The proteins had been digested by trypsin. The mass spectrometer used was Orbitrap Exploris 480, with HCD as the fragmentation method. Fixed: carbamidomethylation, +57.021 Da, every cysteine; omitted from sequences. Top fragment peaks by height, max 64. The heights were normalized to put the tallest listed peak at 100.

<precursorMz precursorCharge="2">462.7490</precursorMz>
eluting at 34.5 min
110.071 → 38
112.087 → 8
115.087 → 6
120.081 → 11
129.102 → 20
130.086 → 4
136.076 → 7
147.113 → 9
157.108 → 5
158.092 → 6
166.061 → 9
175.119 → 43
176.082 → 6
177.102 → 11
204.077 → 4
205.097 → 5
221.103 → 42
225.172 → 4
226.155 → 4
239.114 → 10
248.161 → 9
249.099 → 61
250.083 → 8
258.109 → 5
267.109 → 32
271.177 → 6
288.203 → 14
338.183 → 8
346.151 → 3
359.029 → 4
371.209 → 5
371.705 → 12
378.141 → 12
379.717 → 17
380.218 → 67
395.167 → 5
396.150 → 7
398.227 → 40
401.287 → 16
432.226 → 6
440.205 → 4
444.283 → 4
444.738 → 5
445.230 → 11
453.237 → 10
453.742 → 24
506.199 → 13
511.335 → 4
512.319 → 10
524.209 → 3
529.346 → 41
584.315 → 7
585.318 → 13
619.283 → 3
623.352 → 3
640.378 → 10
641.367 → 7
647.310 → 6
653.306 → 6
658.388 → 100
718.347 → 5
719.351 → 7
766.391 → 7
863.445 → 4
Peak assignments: y1 +R 175.12, y2 +I 288.20, y3 +I 401.29, y4 +Q 529.35, y5 +E 658.39, y6 2+ +H 398.23, b2 +EH 267.11, b3 +E 396.15, b4 +Q 524.21, y1-H2O 157.11, y1-NH3 158.09, y2-NH3 271.18, y4-H2O 511.34, y4-NH3 512.32, y5-H2O 640.38, y5-NH3 641.37, b2-H2O 249.10, b3-H2O 378.14, b4-H2O 506.20, b5-H2O 619.28, a2 239.11, precursor-H2O 2+ 453.74, int. EQ 258.11, int. HEQ 395.17, Imm-H 110.07, Imm-R-NH3 112.09
Peptide candidates:
* EHEQIIR [near certain]
Elemental formula: C39H65N13O13
Measured neutral mass: 923.483 Da
Order taken from the database: none